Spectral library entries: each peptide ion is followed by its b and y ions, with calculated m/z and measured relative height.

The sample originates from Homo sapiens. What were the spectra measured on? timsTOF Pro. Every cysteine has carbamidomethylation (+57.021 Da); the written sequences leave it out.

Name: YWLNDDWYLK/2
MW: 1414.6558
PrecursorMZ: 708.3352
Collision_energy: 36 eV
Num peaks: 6
423.260 83 y_3
577.277 37 b_4
609.340 100 y_4
807.331 74 b_6
839.393 87 y_6
1066.520 46 y_8

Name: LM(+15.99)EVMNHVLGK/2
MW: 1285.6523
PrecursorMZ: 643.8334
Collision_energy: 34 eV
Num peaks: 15
204.134 45 y_2
261.127 28 b_2
317.218 49 y_3
390.169 44 b_3
416.287 39 y_4
489.238 36 b_4
553.346 100 y_5
620.278 69 b_5
667.389 52 y_6
798.429 71 y_7
871.380 51 b_7
897.497 31 y_8
970.448 6 b_8
1026.540 47 y_9
1083.533 28 b_9

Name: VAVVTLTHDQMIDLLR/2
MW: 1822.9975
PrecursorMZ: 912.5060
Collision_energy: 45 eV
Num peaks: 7
270.181 32 b_3
760.439 100 y_6
821.488 67 b_8
888.497 35 y_7
936.515 71 b_9
1003.524 60 y_8
1140.583 84 y_9

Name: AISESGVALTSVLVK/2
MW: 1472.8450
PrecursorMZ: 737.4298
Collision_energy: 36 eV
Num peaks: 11
458.334 24 y_4
545.366 17 y_5
644.325 20 b_7
646.413 55 y_6
715.362 18 b_8
759.497 31 y_7
830.535 100 y_8
929.603 31 y_9
986.624 26 y_10
1073.656 4 y_11
1289.731 4 y_13